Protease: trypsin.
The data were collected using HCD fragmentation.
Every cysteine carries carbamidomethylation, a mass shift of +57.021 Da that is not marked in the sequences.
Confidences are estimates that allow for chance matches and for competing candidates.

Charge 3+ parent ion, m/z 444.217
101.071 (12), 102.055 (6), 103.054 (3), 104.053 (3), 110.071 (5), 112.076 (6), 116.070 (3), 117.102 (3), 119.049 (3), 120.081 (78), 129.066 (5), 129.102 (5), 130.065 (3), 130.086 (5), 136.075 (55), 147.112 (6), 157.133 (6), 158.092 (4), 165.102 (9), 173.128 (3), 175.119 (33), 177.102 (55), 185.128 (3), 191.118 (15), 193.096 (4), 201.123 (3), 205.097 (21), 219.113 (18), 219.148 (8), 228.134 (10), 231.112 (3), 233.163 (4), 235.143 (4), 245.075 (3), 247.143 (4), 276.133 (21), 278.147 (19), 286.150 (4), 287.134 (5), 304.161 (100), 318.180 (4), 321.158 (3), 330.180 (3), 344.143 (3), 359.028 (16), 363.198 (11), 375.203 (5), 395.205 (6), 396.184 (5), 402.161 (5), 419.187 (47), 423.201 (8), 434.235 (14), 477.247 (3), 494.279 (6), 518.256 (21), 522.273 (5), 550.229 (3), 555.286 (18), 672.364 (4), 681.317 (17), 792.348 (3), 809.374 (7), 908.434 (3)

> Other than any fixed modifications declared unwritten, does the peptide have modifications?
Yes. To report: deamidation on N9.

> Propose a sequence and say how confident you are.
GFAFVQYVN[+0.9840]ER
Estimated confidence: very high, 99%
Other candidates: none close

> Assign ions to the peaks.
mz,ion
101.071,immonium Q
102.055,immonium E
120.081,immonium F
136.075,immonium Y
158.092,y1-NH3
175.119,y1
177.102,a2
191.118,internal-FA-CO
205.097,b2
219.113,internal-FA
219.148,internal-FV-CO
228.134,internal-VQ
245.075,internal-N[+0.9840]E
247.143,internal-FV
276.133,b3
286.150,y2-H2O
287.134,y2-NH3
304.161,y2
318.180,internal-AFV
344.143,internal-VN[+0.9840]E
375.203,internal-FVQ
395.205,a4
396.184,y6-H2O²⁺
402.161,y3-NH3
419.187,y3
423.201,b4
518.256,y4
522.273,b5
681.317,y5
792.348,y6-NH3
809.374,y6

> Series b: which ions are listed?
b2, b3, b4 and b5.